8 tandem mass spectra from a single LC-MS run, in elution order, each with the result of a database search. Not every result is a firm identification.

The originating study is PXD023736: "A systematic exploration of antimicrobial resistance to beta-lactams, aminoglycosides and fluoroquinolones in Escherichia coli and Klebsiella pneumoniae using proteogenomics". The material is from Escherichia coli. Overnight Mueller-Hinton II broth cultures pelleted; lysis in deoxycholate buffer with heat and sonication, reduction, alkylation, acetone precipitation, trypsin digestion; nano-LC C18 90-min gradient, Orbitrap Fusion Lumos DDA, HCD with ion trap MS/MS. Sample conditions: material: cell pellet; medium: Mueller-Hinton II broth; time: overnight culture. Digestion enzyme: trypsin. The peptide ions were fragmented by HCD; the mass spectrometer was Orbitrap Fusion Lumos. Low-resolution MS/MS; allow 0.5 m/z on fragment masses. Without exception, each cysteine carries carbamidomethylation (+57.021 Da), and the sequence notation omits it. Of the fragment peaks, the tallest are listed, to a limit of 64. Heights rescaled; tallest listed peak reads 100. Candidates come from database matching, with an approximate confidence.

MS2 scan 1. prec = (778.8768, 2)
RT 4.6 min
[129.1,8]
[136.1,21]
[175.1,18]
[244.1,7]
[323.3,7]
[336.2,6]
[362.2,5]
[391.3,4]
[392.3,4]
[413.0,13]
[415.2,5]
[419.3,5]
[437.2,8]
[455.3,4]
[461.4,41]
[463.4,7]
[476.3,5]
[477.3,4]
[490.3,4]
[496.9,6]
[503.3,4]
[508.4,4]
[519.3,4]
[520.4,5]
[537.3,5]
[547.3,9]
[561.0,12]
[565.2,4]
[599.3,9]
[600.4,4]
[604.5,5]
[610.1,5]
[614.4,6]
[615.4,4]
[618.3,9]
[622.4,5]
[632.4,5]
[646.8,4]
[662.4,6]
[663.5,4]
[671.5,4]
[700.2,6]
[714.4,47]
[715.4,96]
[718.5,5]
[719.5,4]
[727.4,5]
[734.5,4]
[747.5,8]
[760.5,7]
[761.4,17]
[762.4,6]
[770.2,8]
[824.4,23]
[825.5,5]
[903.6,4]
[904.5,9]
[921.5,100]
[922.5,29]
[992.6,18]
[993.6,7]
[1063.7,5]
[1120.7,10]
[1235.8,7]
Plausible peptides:
- TGYDGAAPPKGETHR (prob. 0.99)
Modified residues: none
Intensity explained: 68%
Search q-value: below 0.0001
Fragment annotation:
- 136.1: immonium Y
- 175.1: y1
- 413.0: y7^2+
- 419.3: b4-18
- 437.2: b4
- 461.4: y8^2+
- 476.3: b5-18
- 496.9: y9^2+
- 537.3: a6
- 547.3: b6-18
- 561.0: y11^2+
- 565.2: b6
- 599.3: y5
- 600.4: y5 isotope
- 618.3: b7-18
- 715.4: b8-18
- 727.4: y6
- 770.2: prec-18^2+
- 824.4: y7
- 825.5: y7 isotope
- 903.6: y8-18
- 904.5: y8-17
- 921.5: y8
- 922.5: y8 isotope
- 992.6: y9
- 993.6: y9 isotope
- 1063.7: y10
- 1120.7: y11
- 1235.8: y12

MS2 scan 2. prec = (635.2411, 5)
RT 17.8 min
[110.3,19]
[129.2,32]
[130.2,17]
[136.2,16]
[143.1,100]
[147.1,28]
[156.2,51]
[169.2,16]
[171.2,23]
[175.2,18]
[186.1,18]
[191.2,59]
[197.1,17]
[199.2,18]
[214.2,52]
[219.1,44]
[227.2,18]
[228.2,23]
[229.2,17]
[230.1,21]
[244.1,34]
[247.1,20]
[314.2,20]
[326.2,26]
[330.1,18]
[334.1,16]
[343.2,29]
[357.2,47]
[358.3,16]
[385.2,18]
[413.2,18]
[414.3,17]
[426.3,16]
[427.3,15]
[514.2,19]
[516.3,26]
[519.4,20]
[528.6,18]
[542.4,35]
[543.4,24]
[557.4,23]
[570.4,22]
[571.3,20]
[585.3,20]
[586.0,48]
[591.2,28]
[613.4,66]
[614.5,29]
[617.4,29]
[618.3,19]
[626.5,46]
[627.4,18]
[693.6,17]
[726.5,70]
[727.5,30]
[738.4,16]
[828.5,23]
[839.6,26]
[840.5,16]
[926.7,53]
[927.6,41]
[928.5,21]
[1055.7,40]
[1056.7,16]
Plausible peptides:
- SMDMTQPEGEHSAHEGMEGM(ox)DMSHAESAH (prob. 0.35)
- SMDMTQPEGEHSAHEGMEGMDM(ox)SHAESAH (prob. 0.25)
- SMDMTQPEGEHSAHEGM(ox)EGMDMSHAESAH (prob. 0.15)
- SMDM(ox)TQPEGEHSAHEGMEGMDMSHAESAH (prob. 0.10)
Fragment annotation (first sequence):
- 156.2: y1
- 191.2: a2
- 219.1: b2
- 227.2: y2
- 314.2: y3
- 326.2: y6^2+
- 334.1: b3
- 514.2: y5
- 738.4: y7

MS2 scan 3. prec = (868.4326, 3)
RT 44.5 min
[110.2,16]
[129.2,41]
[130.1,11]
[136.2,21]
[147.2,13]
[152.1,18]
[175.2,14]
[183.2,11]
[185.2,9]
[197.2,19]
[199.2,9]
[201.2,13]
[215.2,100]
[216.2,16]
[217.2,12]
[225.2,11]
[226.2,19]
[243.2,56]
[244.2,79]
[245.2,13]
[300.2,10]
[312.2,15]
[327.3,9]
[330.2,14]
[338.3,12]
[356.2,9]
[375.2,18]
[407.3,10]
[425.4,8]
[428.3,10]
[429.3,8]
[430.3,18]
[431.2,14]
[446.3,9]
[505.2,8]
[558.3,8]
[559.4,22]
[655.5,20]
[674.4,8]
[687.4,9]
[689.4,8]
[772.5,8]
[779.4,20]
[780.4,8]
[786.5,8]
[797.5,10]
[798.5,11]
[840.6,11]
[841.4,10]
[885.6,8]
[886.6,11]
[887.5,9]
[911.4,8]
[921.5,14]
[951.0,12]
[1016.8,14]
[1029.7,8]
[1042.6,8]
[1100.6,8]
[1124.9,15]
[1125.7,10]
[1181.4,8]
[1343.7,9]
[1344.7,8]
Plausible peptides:
- EILSEMGYTHVENAGGLKDIAMPK (prob. 0.99)
Modified residues: none
Intensity explained: 54%
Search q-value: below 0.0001
Fragment annotation:
- 110.2: immonium H
- 129.2: y1-18
- 136.2: immonium Y
- 147.2: y1
- 215.2: a2
- 225.2: b2-18
- 226.2: y2-18
- 243.2: b2
- 244.2: y2
- 338.3: b3-18
- 356.2: b3
- 375.2: y3
- 425.4: b4-18
- 428.3: y4-18
- 446.3: y4
- 559.4: y5
- 674.4: y6
- 951.0: y18^2+
- 1016.8: y19^2+
- 1029.7: y10
- 1100.6: y11
- 1124.9: y21^2+
- 1181.4: y22^2+
- 1343.7: y13
- 1344.7: y13 isotope

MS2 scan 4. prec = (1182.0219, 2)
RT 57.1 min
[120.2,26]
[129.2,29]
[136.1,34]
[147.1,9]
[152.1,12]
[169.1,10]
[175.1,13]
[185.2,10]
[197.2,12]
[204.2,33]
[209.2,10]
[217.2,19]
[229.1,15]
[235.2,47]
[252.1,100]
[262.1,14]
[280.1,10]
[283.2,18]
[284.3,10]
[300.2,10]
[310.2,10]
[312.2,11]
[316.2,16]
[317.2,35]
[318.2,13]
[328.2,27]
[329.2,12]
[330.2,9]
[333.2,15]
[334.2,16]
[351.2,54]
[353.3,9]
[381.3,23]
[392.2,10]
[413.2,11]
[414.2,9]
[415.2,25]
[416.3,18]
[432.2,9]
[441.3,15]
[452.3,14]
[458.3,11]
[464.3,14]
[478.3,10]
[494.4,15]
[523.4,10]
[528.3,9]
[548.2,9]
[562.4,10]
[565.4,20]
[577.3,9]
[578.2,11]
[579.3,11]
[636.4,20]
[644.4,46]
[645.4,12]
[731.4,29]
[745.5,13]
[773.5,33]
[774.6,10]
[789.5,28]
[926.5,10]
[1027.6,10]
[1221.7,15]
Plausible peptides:
- TDFNSDDYAIACCVSPMVIGK (prob. 0.99)
Modified residues: only the fixed ones
Intensity explained: 30%
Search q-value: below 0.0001
Fragment annotation:
- 120.2: immonium F
- 129.2: y1-18
- 136.1: immonium Y
- 147.1: y1
- 204.2: y2
- 217.2: b2
- 300.2: y3-17
- 317.2: y3
- 416.3: y4
- 478.3: b4
- 548.2: b5-17
- 565.4: b5
- 644.4: y6
- 645.4: y6 isotope
- 731.4: y7
- 1221.7: y11

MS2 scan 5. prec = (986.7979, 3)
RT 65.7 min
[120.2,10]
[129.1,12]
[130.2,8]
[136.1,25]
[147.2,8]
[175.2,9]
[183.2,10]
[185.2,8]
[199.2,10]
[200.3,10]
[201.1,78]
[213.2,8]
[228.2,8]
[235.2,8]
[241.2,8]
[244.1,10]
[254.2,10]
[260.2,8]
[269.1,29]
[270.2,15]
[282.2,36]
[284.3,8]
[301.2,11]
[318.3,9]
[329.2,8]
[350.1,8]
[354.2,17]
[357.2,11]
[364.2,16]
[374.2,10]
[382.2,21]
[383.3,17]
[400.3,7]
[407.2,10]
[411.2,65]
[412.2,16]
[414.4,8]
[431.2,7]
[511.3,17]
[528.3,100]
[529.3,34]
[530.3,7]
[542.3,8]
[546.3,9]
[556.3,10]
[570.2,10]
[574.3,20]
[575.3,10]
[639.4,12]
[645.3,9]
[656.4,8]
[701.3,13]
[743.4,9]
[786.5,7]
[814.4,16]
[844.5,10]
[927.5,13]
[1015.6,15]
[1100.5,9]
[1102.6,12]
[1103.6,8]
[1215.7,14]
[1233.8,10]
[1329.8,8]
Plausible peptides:
- (pyro)-QVAEYADGIGPDYHMLIEETSQPGNIK (prob. 0.99)
Modified residues: cyclisation to pyroglutamate on the N-terminus
Intensity explained: 51%
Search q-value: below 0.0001
Fragment annotation:
- 129.1: y1-18
- 136.1: immonium Y
- 147.2: y1
- 183.2: a2
- 254.2: a3
- 260.2: y2
- 282.2: b3
- 374.2: y3
- 411.2: b4
- 412.2: b4 isotope
- 431.2: y4
- 511.3: y5-17
- 528.3: y5
- 529.3: y5 isotope
- 546.3: a5
- 556.3: b5-18
- 574.3: b5
- 575.3: b5 isotope
- 639.4: y6-17
- 645.3: b6
- 656.4: y6
- 743.4: y7
- 844.5: y8
- 1100.5: y20^2+ or b20-17^2+
- 1102.6: y10
- 1103.6: y10 isotope
- 1215.7: y11

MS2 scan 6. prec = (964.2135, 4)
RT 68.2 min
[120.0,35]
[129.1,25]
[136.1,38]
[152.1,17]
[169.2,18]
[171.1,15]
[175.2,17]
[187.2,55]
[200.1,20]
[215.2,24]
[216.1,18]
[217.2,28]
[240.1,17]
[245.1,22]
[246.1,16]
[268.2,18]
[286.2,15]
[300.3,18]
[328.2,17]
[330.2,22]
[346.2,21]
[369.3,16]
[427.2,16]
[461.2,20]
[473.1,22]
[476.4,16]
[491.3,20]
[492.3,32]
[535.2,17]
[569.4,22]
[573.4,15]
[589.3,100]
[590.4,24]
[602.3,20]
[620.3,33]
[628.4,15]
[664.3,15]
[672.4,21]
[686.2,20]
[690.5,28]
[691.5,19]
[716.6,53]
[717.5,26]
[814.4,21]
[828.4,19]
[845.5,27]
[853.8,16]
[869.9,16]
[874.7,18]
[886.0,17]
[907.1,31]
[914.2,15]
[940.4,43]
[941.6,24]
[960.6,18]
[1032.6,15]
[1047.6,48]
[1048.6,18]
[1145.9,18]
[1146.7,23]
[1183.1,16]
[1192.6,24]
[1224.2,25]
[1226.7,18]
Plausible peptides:
- ITDTSSVFNTDLLYTIELGHGLNVAECM(ox)AHSAMAR (prob. 0.90)
Modified residues: oxidation on M28
Intensity explained: 20%
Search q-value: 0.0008
Fragment annotation:
- 120.0: immonium F
- 136.1: immonium Y
- 175.2: y1
- 187.2: a2
- 215.2: b2
- 268.2: y5^2+
- 330.2: b3
- 535.2: y5
- 672.4: y6
- 686.2: b7-18
- 886.0: y16^2+ or y24-18^3+
- 1224.2: y22^2+

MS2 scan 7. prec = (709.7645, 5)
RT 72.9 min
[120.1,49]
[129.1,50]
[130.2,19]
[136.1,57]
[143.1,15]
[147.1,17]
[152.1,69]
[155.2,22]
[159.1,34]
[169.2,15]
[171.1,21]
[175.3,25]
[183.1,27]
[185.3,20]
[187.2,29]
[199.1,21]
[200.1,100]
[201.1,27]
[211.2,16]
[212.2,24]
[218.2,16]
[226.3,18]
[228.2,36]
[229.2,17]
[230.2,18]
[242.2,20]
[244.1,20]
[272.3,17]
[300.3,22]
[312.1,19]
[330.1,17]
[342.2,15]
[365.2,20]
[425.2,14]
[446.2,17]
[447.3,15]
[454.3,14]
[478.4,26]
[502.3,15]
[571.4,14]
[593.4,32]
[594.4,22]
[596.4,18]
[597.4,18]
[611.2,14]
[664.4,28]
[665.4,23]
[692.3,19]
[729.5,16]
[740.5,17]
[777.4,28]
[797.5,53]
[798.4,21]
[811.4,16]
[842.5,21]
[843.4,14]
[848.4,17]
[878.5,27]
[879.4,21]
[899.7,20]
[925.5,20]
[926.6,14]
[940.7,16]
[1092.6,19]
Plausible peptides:
- NINPTQTAAWQALQKHFDEMKDVTIADLFAK (prob. 0.99)
Modified residues: none
Intensity explained: 33%
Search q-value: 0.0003
Fragment annotation:
- 120.1: immonium F
- 129.1: y1-18
- 147.1: y1
- 159.1: immonium W
- 200.1: a2 or y2-18
- 218.2: y2
- 228.2: b2
- 342.2: b3
- 365.2: y3
- 478.4: y4
- 593.4: y5
- 664.4: y6
- 777.4: y7
- 878.5: y8
- 940.7: y16^2+
- 1092.6: y10

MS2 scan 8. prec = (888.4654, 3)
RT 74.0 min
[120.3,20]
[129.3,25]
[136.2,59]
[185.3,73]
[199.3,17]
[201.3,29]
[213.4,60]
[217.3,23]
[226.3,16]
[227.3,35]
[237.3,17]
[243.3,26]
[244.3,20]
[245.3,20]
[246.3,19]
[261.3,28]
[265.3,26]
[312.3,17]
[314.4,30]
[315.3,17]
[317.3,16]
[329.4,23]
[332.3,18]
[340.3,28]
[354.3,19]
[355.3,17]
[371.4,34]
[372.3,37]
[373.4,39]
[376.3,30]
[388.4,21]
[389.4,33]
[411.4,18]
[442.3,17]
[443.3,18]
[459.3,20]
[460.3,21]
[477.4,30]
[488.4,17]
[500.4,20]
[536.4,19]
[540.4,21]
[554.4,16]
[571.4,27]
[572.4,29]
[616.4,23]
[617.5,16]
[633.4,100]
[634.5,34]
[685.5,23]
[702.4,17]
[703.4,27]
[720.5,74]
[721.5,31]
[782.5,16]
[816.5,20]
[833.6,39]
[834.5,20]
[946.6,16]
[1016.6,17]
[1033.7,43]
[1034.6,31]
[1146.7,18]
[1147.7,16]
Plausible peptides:
- VLYTPEIAENQQMISLLSPFQNK (prob. 0.99)
Modified residues: none
Intensity explained: 52%
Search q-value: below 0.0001
Fragment annotation:
- 120.3: immonium F
- 136.2: immonium Y
- 185.3: a2
- 213.4: b2
- 261.3: y2
- 317.3: y5^2+
- 371.4: y3-18
- 372.3: y3-17
- 376.3: b3
- 389.4: y3
- 459.3: b4-18
- 477.4: b4
- 536.4: y4
- 616.4: y5-17
- 633.4: y5
- 634.5: y5 isotope
- 720.5: y6
- 721.5: y6 isotope
- 833.6: y7
- 834.5: y7 isotope
- 946.6: y8
- 1033.7: y9
- 1034.6: y9 isotope
- 1146.7: y10
- 1147.7: y10 isotope